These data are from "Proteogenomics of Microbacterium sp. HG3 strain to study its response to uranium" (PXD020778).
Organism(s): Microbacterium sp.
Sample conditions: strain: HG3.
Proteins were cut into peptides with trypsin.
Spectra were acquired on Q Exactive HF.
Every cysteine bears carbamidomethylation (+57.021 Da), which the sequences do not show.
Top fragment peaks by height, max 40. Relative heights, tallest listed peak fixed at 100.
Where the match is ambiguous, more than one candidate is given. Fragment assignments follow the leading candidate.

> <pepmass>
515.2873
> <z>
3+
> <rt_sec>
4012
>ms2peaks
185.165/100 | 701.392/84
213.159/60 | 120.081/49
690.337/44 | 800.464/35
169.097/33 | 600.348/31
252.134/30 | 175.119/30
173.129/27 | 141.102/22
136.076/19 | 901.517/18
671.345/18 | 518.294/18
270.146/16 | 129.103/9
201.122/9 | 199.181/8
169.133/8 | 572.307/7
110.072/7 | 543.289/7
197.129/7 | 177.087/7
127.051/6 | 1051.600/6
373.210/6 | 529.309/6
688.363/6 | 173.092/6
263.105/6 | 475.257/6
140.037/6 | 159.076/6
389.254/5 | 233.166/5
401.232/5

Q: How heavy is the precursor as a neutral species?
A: Evaluating 3 × (m/z − 1.00728) gives 1542.840 Da.

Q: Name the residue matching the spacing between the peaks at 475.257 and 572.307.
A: A difference of 97.050 is observed; it matches proline (P), residue mass 97.053.

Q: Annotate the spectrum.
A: y2 177.087 | y4 373.210 | y5 529.309 | y6 600.348 | y7 701.392 | y8 800.464 | y9 901.517 | b2 213.159 | b4 475.257 | b5 572.307 | y2-H2O 159.076 | y11-H2O 1051.600 | a2 185.165 | PA-CO internal 141.102 | PA internal 169.097 | PV-CO internal 169.133 | AT internal 173.092 | TV-CO internal 173.129 | PV internal 197.129 | TV internal 201.122 | PAT-H2O internal 252.134 | FD internal 263.105 | PAT internal 270.146 | imm. F 120.081

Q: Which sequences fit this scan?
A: IVFDPATVTARPVAS
How sure: almost certain, 99%

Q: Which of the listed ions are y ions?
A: y2, y4, y5, y6, y7, y8 and y9.

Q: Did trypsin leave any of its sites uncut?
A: No missed cleavages.